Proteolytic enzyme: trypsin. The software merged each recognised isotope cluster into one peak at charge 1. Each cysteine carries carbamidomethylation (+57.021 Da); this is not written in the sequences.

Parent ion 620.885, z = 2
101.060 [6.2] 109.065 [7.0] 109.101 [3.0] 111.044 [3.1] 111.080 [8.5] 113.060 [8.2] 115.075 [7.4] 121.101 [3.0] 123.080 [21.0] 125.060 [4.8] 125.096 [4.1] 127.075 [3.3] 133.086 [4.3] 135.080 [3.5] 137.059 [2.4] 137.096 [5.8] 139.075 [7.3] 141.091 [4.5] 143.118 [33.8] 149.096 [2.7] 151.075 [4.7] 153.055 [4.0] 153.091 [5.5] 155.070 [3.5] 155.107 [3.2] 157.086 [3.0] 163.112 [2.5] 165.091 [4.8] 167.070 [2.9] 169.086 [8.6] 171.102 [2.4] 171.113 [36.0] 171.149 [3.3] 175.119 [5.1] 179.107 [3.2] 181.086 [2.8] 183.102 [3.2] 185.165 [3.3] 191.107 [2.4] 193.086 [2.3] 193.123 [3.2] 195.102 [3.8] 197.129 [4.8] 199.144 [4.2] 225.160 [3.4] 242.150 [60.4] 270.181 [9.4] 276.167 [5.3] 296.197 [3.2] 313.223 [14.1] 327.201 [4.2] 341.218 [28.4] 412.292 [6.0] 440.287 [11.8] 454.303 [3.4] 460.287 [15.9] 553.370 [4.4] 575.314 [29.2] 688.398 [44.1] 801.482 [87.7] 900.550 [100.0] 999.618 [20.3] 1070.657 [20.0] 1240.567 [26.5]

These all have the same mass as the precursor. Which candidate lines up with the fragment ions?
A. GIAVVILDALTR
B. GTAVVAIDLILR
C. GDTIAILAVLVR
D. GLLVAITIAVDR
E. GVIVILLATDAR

A, i.e. GIAVVILDALTR.

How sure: 99%
What each peak is: 143.118: a2 | 171.113: b2 | 171.149: internal-VV-CO | 175.119: y1 | 199.144: internal-VV | 242.150: b3 | 270.181: internal-AVV | 276.167: y2 | 313.223: a4 | 341.218: b4 | 412.292: a5 | 440.287: b5 | 460.287: y4 | 553.370: b6 | 575.314: y5 | 688.398: y6 | 801.482: y7 | 900.550: y8 | 999.618: y9 | 1070.657: y10